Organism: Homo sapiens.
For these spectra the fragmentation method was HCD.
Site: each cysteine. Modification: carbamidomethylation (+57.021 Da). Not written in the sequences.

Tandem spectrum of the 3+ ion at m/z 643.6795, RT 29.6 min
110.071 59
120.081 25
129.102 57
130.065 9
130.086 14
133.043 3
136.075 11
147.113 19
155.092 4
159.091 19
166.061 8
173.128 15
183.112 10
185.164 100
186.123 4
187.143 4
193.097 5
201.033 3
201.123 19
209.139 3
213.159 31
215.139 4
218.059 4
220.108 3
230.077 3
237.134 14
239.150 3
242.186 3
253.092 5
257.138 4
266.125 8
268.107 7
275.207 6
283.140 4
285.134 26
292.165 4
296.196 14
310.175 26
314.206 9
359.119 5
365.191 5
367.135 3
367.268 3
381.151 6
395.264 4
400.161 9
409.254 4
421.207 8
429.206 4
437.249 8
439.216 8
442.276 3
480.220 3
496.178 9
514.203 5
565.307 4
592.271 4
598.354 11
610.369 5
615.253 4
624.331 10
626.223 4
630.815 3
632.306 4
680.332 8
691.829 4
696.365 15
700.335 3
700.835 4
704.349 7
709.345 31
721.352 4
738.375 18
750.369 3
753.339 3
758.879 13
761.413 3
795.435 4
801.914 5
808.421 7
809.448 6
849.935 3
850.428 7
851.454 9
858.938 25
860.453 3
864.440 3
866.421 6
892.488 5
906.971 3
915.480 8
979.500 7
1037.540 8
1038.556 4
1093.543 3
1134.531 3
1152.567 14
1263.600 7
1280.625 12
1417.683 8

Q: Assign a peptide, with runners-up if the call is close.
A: VLTVVHQDWLNGKEYK
Certainty: 0.99

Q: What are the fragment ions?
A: 110.071 (Imm-H), 129.102 (y(1)-H2O), 130.086 (y(1)-NH3), 136.075 (Imm-Y), 147.113 (y(1)), 159.091 (Imm-W), 173.128 (internal-TV-CO), 183.112 (internal-TV-H2O), 185.164 (a(2)), 186.123 (internal-GK), 187.143 (internal-LT-CO), 201.123 (internal-TV), 209.139 (internal-VH-CO), 213.159 (b(2)), 215.139 (internal-LT), 237.134 (internal-VH), 266.125 (internal-HQ), 292.165 (y(2)-H2O), 296.196 (b(3)-H2O), 310.175 (y(2)), 314.206 (b(3)), 365.191 (internal-VHQ), 381.151 (internal-HQD), 395.264 (b(4)-H2O), 421.207 (y(3)-H2O), 429.206 (internal-NGKE), 437.249 (internal-TVVH), 439.216 (y(3)), 480.220 (internal-VHQD), 624.331 (y(5)), 632.306 (y(10)-NH3++), 700.335 (y(11)-H2O++), 700.835 (y(11)-NH3++), 709.345 (y(11)++), 721.352 (y(6)-NH3), 738.375 (y(6)), 750.369 (y(12)-NH3++), 758.879 (y(12)++), 801.914 (b(14)-NH3++), 808.421 (y(13)++), 849.935 (y(14)-H2O++), 850.428 (y(14)-NH3++), 851.454 (y(7)), 858.938 (y(14)++), 892.488 (b(8)), 906.971 (y(15)-NH3++), 915.480 (y(15)++), 1037.540 (y(8)), 1152.567 (y(9)), 1263.600 (y(10)-NH3), 1280.625 (y(10)), 1417.683 (y(11))

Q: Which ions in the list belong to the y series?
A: y1, y2, y3, y5, y6, y7, y8, y9, y10, y11, y12, y13, y14 and y15.

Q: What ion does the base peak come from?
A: What appears at m/z 185.164 is a(2), namely the first 2 residues (VL), charge 1+, minus CO.

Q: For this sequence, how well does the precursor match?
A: Theoretical m/z 643.6791; mass error +0.6 ppm.